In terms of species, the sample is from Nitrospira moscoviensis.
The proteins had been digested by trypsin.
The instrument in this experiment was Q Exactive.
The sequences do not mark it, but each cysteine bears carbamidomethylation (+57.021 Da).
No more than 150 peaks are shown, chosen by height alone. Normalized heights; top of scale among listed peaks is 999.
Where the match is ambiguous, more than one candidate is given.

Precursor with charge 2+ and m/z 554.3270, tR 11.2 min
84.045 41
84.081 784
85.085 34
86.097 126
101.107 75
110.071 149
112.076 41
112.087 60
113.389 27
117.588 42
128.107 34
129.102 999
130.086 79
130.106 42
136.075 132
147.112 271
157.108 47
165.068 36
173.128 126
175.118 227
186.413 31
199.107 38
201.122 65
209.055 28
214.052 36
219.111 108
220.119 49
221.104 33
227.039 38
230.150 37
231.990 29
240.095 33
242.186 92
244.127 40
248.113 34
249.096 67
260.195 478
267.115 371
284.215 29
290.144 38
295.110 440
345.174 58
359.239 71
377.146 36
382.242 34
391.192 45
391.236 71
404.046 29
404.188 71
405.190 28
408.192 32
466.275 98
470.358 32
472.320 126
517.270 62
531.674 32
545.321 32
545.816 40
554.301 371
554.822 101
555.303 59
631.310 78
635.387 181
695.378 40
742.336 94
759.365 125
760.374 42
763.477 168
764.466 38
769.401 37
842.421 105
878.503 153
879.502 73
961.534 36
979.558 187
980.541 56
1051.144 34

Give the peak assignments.
y1 +R at 175.118 | y3 +IA at 359.239 | y4 +I at 472.320 | y5 +Y at 635.387 | y6 +K at 763.477 | y6 2+ at 382.242 | y7 +D at 878.503 | y8 +T at 979.558 | b2 +KT at 230.150 | b3 +D at 345.174 | y1-H2O at 157.108 | y8-H2O at 961.534 | a1 at 101.107 | p-H2O 2+ at 545.321 | p-NH3 2+ at 545.816 | immonium K-NH3 at 84.081 | immonium L/I at 86.097 | immonium R-NH3 at 112.087 | immonium Y at 136.075 | immonium K-NH3 M+1 at 85.085 | y7 M+1 at 879.502

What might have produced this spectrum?
KTDKYIIAR, probability 99%
Probable second peptide in the scan: VTM(+15.99)QNLNDR [z=2] - b2 at 201.122 | y2 at 290.144 | y3 at 404.188 | y4 at 517.270 | y5 at 631.310 | y6 at 759.365